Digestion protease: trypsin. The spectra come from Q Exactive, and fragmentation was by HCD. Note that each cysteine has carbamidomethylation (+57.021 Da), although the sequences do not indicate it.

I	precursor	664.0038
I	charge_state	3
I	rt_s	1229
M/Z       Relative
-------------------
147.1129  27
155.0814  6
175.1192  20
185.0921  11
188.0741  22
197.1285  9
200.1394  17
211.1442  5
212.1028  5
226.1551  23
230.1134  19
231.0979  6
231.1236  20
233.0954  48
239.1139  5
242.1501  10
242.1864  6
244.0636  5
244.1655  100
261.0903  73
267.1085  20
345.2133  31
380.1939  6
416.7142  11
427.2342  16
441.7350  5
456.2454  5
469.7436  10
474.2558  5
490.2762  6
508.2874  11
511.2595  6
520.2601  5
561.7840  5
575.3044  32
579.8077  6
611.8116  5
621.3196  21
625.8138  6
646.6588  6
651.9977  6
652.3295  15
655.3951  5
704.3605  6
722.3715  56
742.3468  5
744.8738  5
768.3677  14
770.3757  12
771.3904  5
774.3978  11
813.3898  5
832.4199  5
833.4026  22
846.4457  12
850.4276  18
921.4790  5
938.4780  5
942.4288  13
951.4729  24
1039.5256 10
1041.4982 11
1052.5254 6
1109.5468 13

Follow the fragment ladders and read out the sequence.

The precursor m/z of 664.0038 at charge 3+ translates to a neutral mass of 1988.990 Da.

y ladder from the C-terminus, baseline water + proton = 19.018:
y1 147.1129: +128.0951 = K
y2 244.1655: +97.0526 = P
y3 345.2133: +101.0478 = T
y4 474.2558: +129.0425 = E
y5 575.3044: +101.0486 = T
y6 722.3715: +147.0671 = F
y7 850.4276: +128.0561 = Q
y8 951.4729: +101.0453 = T
y9 1052.5254: +101.0525 = T
y10 1109.5468: +57.0214 = G
Gap between the last y ion and the whole peptide (MH+): 880.45 = an unresolved gap

b ladder as read from the N-terminus, with a proton (1.007) as the base:
b2 261.0903: +260.0830 = tentatively E + M, order unknown
b(n) 768.3677: +507.2774 = an unresolved gap
b(n) 938.4780: +170.1103 = tentatively A + V, or G + L/I, order unknown
b(n) 1039.5256: +101.0476 = T

Between the cleavages of b 768.3677 and y 1109.5468, by the precursor mass: 113.09 = L/I

So far the sequence reads {260.0830}{507.2774}LGTTQFTETPK, with masses in place of the unread parts. I and L are not distinguished.

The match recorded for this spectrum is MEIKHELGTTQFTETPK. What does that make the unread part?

The gap of 260.0830 is ME, calculated 260.083.
The gap of 507.2774 is IKHE, calculated 507.281.
The whole peptide comes to 1988.988 Da, against 1988.990 measured.

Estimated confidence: 0.99
Fragment assignments: 147.1129 y1 | 212.1028 internal-TQ-H2O | 226.1551 y2-H2O | 230.1134 internal-TQ | 231.0979 internal-TE | 233.0954 a2 | 239.1139 internal-HE-CO | 242.1864 internal-IK | 244.1655 y2 | 261.0903 b2 | 267.1085 internal-HE | 345.2133 y3 | 380.1939 internal-HEL | 416.7142 y7-H2O++ | 456.2454 y4-H2O | 469.7436 b8++ | 474.2558 y4 | 508.2874 internal-EIKH | 511.2595 b9-H2O++ | 520.2601 b9++ | 561.7840 b10-H2O++ | 575.3044 y5 | 611.8116 y11++ | 621.3196 b5-H2O | 625.8138 b11-H2O++ | 704.3605 y6-H2O | 722.3715 y6 | 744.8738 y13++ | 768.3677 b6 | 832.4199 y7-H2O | 833.4026 y7-NH3 | 850.4276 y7 | 938.4780 b8 | 951.4729 y8 | 1039.5256 b9 | 1052.5254 y9 | 1109.5468 y10